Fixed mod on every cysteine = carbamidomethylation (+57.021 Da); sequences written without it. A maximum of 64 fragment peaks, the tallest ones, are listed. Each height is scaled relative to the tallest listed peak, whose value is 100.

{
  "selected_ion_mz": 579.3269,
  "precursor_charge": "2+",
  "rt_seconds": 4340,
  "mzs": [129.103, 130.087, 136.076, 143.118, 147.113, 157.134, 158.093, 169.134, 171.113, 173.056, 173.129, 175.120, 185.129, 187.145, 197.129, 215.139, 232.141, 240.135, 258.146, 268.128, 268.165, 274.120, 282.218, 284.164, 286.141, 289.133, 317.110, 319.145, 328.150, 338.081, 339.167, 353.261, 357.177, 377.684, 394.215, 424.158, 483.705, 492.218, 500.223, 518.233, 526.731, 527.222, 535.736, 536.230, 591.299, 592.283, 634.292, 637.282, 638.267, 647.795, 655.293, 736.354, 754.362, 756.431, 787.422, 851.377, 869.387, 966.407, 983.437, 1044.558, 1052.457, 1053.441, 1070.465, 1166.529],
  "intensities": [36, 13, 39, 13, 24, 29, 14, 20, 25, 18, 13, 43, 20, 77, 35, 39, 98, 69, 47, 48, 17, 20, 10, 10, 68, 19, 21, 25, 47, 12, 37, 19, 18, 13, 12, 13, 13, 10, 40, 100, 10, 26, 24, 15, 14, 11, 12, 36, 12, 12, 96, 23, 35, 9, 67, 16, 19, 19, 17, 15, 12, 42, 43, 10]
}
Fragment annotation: y1 +K 147.113, y5 591.299, y7 +PV 787.422, y7++ 394.215, y10 +GSL 1044.558, b2 +IG 171.113, b3 +S 258.146, y1-H2O 129.103, y1-NH3 130.087, b3-H2O 240.135, a2 143.118
Possible peptides:
* IGSLPVSDELK 99%
Share of listed intensity explained: 18% | Protein match: Uncharacterized protein (101746276, A0A8R2AKH1) | Protein positions: 235-245 | Order taken from the database: P5-V6, S7-L10

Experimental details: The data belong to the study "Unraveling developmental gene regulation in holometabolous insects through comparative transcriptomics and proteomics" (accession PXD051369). Taxon: Bombyx mori. Sample conditions: material: whole animal; time: pupa, day 3 post-pupation; stage: pupa. The proteins had been digested by trypsin. The fragmentation method was HCD, and the measurements were made on Orbitrap Exploris 480.